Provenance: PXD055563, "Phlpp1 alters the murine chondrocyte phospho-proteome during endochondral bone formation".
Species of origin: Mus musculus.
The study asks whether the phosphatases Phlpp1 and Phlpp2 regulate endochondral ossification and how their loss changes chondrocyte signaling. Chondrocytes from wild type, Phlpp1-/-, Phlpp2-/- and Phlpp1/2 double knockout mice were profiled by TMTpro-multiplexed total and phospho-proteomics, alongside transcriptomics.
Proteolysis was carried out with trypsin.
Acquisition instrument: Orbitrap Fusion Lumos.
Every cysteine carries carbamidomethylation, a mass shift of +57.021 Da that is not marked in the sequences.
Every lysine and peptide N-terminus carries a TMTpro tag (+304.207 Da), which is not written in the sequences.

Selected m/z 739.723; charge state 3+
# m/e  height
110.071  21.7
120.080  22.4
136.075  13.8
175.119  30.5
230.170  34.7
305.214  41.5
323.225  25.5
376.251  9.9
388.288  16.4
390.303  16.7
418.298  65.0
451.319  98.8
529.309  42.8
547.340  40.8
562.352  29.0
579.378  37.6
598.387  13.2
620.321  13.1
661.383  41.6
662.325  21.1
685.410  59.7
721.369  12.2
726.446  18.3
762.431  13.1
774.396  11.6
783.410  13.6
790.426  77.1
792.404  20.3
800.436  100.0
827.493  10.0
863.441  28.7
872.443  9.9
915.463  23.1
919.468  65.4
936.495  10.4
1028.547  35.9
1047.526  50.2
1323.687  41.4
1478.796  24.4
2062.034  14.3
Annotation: F immonium = 120.080; whole tag = 305.214; a1 = 390.303; b1 = 418.298; y1 = 451.319; b2 = 547.340; y2-17 = 562.352; y2 = 579.378; b3 = 661.383; y3 = 726.446; a4 = 762.431; b4 = 790.426; y4 = 827.493; b5 = 919.468; b6 = 1047.526
Proposed peptides:
* IENEEQVEDTFQK	0.99
Modifications: only the fixed ones; Explained intensity: 49%; Bond coverage: 10 of 12; Source protein: Midasin (Mdn1, A2ANY6); Organism: Mus musculus; Measured neutral mass: 2216.147 Da; Stretches of unproven order: V7-D9